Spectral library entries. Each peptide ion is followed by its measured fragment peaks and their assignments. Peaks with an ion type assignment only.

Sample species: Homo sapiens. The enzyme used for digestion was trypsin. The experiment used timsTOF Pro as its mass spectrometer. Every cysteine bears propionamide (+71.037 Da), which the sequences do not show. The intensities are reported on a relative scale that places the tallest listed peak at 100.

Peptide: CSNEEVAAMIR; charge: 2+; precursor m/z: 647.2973
```
- peak 244.095 16 "int. NE"
- peak 419.248 29 "y3"
- peak 490.281 26 "y4"
- peak 505.175 33 "b4"
- peak 561.318 100 "y5"
- peak 638.288 26 "precursor-H2O^2+"
- peak 660.391 65 "y6"
- peak 789.431 63 "y7"
- peak 900.463 20 "y8-H2O"
- peak 918.468 45 "y8"
- peak 1032.513 87 "y9"
```
Assignment confidence: near certain

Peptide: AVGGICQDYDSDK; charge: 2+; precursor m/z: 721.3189
```
- peak 262.137 6 "y2"
- peak 285.155 26 "b4"
- peak 349.174 8 "y3"
- peak 370.247 11 "a5"
- peak 398.244 14 "b5"
- peak 464.199 9 "y4"
- peak 514.189 10 "y8-NH3^2+"
- peak 522.701 25 "y8^2+"
- peak 579.243 10 "y9^2+"
- peak 627.262 30 "y5"
- peak 636.263 43 "y11^2+"
- peak 685.795 11 "y12^2+"
- peak 686.302 14 "y12^2+ isotope"
- peak 712.301 7 "precursor-H2O^2+"
- peak 742.290 41 "y6"
- peak 852.340 6 "y7-H2O"
- peak 853.317 7 "y7-NH3"
- peak 870.344 29 "y7"
- peak 1044.388 100 "y8"
- peak 1214.509 14 "y10"
- peak 1271.514 57 "y11"
```
Assignment confidence: near certain

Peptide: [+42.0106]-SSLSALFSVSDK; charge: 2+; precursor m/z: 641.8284
```
- peak 262.140 24 "y2"
- peak 330.163 60 "b3"
- peak 349.175 26 "y3"
- peak 430.234 29 "y4-H2O"
- peak 470.232 34 "b5-H2O"
- peak 601.317 77 "b6"
- peak 682.332 33 "y6"
- peak 777.421 32 "y7-H2O"
- peak 795.426 62 "y7"
- peak 866.461 69 "y8"
- peak 953.491 100 "y9"
```
Assignment confidence: near certain